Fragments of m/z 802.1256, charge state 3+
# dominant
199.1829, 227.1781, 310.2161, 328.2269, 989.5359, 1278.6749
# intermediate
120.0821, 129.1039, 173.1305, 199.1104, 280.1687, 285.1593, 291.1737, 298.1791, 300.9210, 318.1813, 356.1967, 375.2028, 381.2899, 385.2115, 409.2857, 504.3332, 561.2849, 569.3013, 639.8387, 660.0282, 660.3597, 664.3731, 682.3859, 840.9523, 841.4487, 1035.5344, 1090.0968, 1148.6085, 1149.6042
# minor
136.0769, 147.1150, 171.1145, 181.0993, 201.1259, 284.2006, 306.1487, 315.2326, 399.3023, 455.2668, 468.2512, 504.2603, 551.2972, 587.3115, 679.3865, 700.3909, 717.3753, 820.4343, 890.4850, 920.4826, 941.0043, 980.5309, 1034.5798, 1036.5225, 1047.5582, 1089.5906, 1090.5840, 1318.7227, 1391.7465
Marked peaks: no ion series assigned
Candidates: no reliable match
Precursor neutral mass: 2403.355 Da

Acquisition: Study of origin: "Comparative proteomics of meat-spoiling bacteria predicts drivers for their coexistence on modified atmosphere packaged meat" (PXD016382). The peptides come from proteins digested with trypsin. Instrument = Q Exactive HF-X; fragmentation = HCD.